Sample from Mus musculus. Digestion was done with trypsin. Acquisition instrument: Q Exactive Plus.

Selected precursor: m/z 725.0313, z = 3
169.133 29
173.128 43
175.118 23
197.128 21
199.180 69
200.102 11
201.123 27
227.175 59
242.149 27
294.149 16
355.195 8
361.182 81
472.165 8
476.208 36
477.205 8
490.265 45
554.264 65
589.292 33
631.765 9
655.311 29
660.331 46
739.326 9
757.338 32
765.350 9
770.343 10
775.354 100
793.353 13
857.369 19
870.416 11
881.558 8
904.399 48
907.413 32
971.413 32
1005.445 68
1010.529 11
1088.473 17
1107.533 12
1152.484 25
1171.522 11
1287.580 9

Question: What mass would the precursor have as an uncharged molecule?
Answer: The m/z less the proton mass (1.00728), all multiplied by 3, is 2172.072 Da.

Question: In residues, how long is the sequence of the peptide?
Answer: A total of 20 residues.

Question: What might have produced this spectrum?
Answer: ILLQGTPVAQM[Oxidation]TEDAIDGER [firm, 99%]

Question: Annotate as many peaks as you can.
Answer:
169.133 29 PV-28 internal
173.128 43 none
175.118 23 y1
197.128 21 PV internal
199.180 69 a2
200.102 11 AQ internal
201.123 27 none
227.175 59 b2
242.149 27 LQ internal
294.149 16 none
355.195 8 GTPV internal
361.182 81 y3
472.165 8 none
476.208 36 y4
477.205 8 none
490.265 45 none
554.264 65 none
589.292 33 y5
631.765 9 y11-18(2+)
655.311 29 none
660.331 46 y6
739.326 9 none
757.338 32 y7-18
765.350 9 y14-18(2+)
770.343 10 none
775.354 100 y7
793.353 13 none
857.369 19 none
870.416 11 none
881.558 8 none
904.399 48 y8
907.413 32 none
971.413 32 none
1005.445 68 y9
1010.529 11 none
1088.473 17 none
1107.533 12 none
1152.484 25 y10
1171.522 11 none
1287.580 9 y12-64

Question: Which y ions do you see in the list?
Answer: y1, y3, y4, y5, y6, y7, y8, y9 and y10.